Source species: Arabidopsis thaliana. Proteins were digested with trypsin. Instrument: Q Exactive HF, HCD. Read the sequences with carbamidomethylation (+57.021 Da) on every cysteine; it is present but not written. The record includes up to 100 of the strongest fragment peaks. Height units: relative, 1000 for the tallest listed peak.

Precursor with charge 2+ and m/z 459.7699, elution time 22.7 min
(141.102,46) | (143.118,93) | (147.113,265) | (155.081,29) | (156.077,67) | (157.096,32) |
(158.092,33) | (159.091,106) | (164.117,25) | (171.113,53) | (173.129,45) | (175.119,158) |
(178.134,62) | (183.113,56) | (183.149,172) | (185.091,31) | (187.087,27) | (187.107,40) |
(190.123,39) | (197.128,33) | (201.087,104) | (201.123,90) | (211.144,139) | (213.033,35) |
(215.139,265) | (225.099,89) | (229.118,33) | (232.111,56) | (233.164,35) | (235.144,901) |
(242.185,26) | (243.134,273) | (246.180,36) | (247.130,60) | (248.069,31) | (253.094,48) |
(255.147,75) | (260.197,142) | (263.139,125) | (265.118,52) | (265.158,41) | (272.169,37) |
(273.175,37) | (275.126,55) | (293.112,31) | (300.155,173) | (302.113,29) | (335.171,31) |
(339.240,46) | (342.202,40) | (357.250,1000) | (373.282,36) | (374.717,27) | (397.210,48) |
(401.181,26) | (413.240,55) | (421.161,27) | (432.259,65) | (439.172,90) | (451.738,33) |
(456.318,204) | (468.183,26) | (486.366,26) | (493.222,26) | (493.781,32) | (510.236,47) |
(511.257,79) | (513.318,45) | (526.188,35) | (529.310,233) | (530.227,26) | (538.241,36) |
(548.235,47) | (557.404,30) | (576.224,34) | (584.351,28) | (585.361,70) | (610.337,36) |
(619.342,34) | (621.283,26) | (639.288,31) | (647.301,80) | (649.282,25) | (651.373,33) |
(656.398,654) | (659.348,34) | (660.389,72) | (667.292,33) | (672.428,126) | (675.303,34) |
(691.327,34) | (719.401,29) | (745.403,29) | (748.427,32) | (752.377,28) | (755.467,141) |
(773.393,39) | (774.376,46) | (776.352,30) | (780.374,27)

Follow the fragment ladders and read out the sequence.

The precursor is at m/z 459.7699, its charge is 2+, and its neutral mass is 917.525 Da.

Stepping through the y ions from the C-terminus, beginning from water plus a proton (19.018):
y1 147.113: +128.095 = K
y2 260.197: +113.084 = L/I
y3 357.250: +97.053 = P
y4 456.318: +99.068 = V
y5 585.361: +129.043 = E
y6 656.398: +71.037 = A
y7 755.467: +99.069 = V
What is left from the last y ion to MH+: 163.07 = Y

YVAEVPLK, calculated mass 917.522 Da, is the peptide that was matched. The masses do not tell L from I, so that choice is not read from the ladders.

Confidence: 0.99
Matched peaks:
147.113: y(1)
260.197: y(2)
357.250: y(3)
456.318: y(4)
585.361: y(5)
656.398: y(6)
755.467: y(7)
263.139: b(2)
242.185: y(2)-H2O
339.240: y(3)-H2O
235.144: a(2)
143.118: internal-VA-CO
171.113: internal-VA
183.149: internal-PL-CO
197.128: internal-VP
201.087: internal-AE
201.123: internal-EV-CO
211.144: internal-PL
229.118: internal-EV
300.155: internal-VAE
397.210: internal-AEVP